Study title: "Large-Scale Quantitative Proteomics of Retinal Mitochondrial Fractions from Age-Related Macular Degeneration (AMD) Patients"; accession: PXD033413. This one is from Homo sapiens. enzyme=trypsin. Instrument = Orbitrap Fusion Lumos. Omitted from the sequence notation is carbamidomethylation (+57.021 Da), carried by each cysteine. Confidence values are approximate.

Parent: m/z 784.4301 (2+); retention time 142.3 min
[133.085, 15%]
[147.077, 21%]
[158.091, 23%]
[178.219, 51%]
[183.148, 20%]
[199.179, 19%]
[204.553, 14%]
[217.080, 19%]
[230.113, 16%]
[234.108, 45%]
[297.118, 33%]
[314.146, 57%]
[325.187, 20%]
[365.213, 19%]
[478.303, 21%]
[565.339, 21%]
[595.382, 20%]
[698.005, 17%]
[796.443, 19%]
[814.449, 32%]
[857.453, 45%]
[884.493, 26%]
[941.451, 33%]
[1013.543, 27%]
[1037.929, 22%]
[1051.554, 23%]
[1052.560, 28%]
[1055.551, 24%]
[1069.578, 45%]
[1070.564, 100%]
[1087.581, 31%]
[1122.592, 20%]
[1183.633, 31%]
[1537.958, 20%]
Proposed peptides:
  LPAFSPLMPPAVISQ: 90%
Modified residues: none
Precursor error: -1.5 ppm
Protein: ADP-ribosylation factor-binding protein GGA2 (GGA2, Q9UJY4)
Species: Homo sapiens
Order not fixed by the main ion series: L1-S5, P6-M8, V12-I13
Marked peaks:
b8+ 857.453
y2+ 234.108
y10+ 1052.560
b10+ 1051.554
y1+ 147.077
b11+ 1122.592
a2+ 183.148
y2-NH3+ 217.080